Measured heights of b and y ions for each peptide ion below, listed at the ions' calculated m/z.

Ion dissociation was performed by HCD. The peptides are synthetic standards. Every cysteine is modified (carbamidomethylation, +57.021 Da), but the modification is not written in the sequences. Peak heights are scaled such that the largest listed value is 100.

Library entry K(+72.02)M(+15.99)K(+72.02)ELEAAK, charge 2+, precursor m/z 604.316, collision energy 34
147.113 100 y1
218.150 50 y2
289.187 85 y3
418.230 56 y4
531.314 61 y5
660.356 53 y6

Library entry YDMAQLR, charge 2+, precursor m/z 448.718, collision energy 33
175.119 69 y1
279.098 29 b2
288.203 17 y2
416.262 17 y3
487.299 55 y4
618.339 100 y5
733.366 89 y6

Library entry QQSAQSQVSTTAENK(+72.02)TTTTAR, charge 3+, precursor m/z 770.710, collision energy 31
175.119 31 y1
246.156 22 y2
257.124 19 b2
325.677 1 y6^2+
344.156 8 b3
347.204 34 y3
415.194 19 b4
425.735 1 y7^2+
448.251 39 y4
482.757 4 y8^2+
543.252 23 b5
549.299 44 y5
582.796 3 y10^2+
630.284 11 b6
633.320 12 y11^2+
650.347 100 y6
683.844 3 y12^2+
727.360 7 y13^2+
758.343 35 b7
776.894 1 y14^2+
830.892 3 b15^2+
850.463 41 y7
857.411 16 b8
884.440 1 y16^2+
944.443 2 b9
964.506 65 y8
1027.503 3 y19^2+
1032.988 1 b19^2+
1045.491 2 b10
1068.506 1 b20^2+
1093.548 61 y9
1146.539 10 b11
1164.585 43 y10
1217.576 1 b12
1265.633 15 y11
1346.618 1 b13
1366.681 12 y12
1453.713 18 y13
1460.661 4 b14
1552.781 2 y14

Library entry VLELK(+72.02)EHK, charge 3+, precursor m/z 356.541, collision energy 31
142.589 1 y2^2+
147.113 87 y1
207.111 2 y3^2+
213.160 17 b2
284.172 34 y2
307.169 13 y4^2+
342.202 3 b3
363.711 37 y5^2+
413.214 18 y3
428.232 40 y6^2+
455.286 1 b4
461.256 1 b7^2+
484.774 100 y7^2+
613.330 73 y4
655.403 1 b5
726.414 64 y5
855.457 27 y6

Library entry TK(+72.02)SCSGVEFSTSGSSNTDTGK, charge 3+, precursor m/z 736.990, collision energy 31
147.113 26 y1
204.134 34 y2
302.171 37 b2
305.182 54 y3
389.203 22 b3
477.212 31 y10^2+
521.257 12 y5
534.737 6 b9^2+
571.252 17 y12^2+
635.299 30 y6
636.266 7 b5
644.786 23 y13^2+
693.287 13 b6
722.332 33 y7
809.364 37 y8
866.385 100 y9
953.417 53 y10
1054.465 45 y11
1141.497 41 y12
1288.565 18 y13
1417.608 2 y14

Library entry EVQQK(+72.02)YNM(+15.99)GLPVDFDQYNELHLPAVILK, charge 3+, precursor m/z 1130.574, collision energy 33
147.113 37 y1
229.118 12 b2
260.197 28 y2
357.177 22 b3
373.281 25 y3
445.795 6 y8^2+
472.349 9 y4
485.235 15 b4
543.386 5 y5
623.880 7 y11^2+
640.439 100 y6
685.352 21 b5
705.411 6 y12^2+
753.523 21 y7
890.582 36 y8
900.488 19 y15^2+
958.002 16 y16^2+
1003.666 15 y9
1056.062 84 y18^2+
1112.604 13 y19^2+
1132.709 8 y10
1141.115 12 y20^2+
1246.752 20 y11
1250.570 11 b20^2+
1279.599 6 b10
1409.815 13 y12
1537.874 12 y13
1799.969 9 y15
1914.996 13 y16

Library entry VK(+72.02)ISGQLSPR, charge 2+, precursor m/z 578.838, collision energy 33
175.119 91 y1
272.172 24 y2
300.192 100 b2
359.204 16 y3
413.276 11 b3
472.288 9 y4
600.346 23 y5
657.368 23 y6
744.400 85 y7
857.484 82 y8

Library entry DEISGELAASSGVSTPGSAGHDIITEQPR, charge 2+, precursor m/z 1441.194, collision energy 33
175.119 15 y1
245.077 19 b2
358.161 22 b3
400.230 25 y3
630.321 17 y5
631.257 31 b6
743.405 19 y6
856.489 43 y7
971.516 21 y8
1165.596 36 y10
1477.739 100 y14
1665.819 30 y16

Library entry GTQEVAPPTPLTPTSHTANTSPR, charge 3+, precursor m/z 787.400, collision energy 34
175.119 11 y1
272.172 9 y2
287.135 4 b3
416.178 12 b4
635.313 8 y12^2+
645.331 4 y6
740.381 15 y14^2+
746.379 5 y7
839.431 6 y16^2+
883.438 4 y8
887.958 100 y17^2+
923.476 14 y18^2+
1045.013 9 b21^2+
1168.571 33 y11
1269.618 9 y12
1479.755 15 y14
1677.855 8 y16

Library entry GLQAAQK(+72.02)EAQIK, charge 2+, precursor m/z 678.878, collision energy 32
147.113 83 y1
171.113 55 b2
260.197 38 y2
299.171 100 b3
370.208 35 b4
388.255 15 y3
441.246 13 b5
458.759 3 y7^2+
459.293 51 y4
569.304 2 b6
588.335 27 y5
593.825 6 y10^2+
650.367 3 y11^2+
788.451 49 y6
916.510 62 y7
969.500 1 b9
987.547 64 y8
1058.584 55 y9
1097.559 2 b10
1186.643 13 y10

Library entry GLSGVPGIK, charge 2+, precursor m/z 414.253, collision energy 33
147.113 51 y1
171.113 100 b2
258.145 16 b3
315.166 9 b4
414.235 6 b5
414.271 45 y4
511.287 13 b6
568.309 27 b7
657.393 68 y7

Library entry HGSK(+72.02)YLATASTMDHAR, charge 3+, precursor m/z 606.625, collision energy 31
175.119 100 y1
241.622 14 b4^2+
246.156 4 y2
282.120 2 b3
315.145 15 y5^2+
323.153 5 b5^2+
365.669 16 y6^2+
379.695 28 b6^2+
383.215 43 y3
409.185 6 y7^2+
415.214 7 b7^2+
465.738 11 b8^2+
482.236 20 b4
495.227 26 y9^2+
498.242 23 y4
629.282 30 y5
645.299 57 b5
730.330 29 y6
758.383 28 b6
817.362 69 y7
829.420 22 b7
888.399 45 y8
930.468 1 b8
989.447 21 y9
1001.505 10 b9
1060.484 6 y10
1435.652 4 b13

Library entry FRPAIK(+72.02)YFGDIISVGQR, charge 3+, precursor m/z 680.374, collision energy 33
175.119 13 y1
303.178 4 y2
304.177 11 b2
360.199 25 y3
393.237 35 b6^2+
459.267 18 y4
472.267 6 b4
474.769 14 b7^2+
546.296 100 y10^2+
546.299 100 y5
548.303 11 b8^2+
585.351 21 b5
634.327 3 b10^2+
659.383 87 y6
772.468 27 y7
785.467 43 b6
887.495 20 y8
944.516 67 y9
946.523 4 y16^2+
948.530 43 b7
1091.584 27 y10
1095.599 7 b8
1152.620 6 b9
1254.648 16 y11
1267.647 64 b10
1380.731 12 b11